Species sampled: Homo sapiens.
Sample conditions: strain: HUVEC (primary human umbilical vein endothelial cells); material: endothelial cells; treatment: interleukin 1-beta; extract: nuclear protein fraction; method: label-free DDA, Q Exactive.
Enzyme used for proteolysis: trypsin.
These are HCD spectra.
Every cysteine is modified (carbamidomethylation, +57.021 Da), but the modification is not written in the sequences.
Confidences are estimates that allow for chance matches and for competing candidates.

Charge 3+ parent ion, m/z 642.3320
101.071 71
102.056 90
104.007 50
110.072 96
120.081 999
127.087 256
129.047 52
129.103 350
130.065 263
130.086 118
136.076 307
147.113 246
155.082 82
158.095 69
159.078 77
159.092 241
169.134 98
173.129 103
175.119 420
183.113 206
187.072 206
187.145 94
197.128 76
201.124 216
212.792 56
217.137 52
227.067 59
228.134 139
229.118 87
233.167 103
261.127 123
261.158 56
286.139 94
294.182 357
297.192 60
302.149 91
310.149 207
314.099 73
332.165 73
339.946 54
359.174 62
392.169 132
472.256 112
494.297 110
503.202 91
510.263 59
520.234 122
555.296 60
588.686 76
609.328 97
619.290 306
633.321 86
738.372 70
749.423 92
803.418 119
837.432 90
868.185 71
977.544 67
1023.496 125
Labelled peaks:
101.071 → imm Q
102.056 → imm E
120.081 → imm F
129.103 → y1-H2O
130.086 → y1-NH3
147.113 → y1
228.134 → b2
286.139 → VGE internal
294.182 → y2
332.165 → M(ox)LA internal
359.174 → b3
392.169 → MIM(ox) internal
472.256 → b4
494.297 → y4
555.296 → b5-CH4SO
609.328 → y5
619.290 → b5
738.372 → y6
803.418 → b7
837.432 → y7
1023.496 → y9
Suggested sequence: VQMIM(ox)LAVGEVEDSIFK
Est. probability: 98%
Elemental formula: C85H141N19O27S2
Precursor error: +2.9 ppm
From protein: 5'-3' exoribonuclease 2 (XRN2, Q9H0D6)
Position in protein: 389-405
Protein's organism: Homo sapiens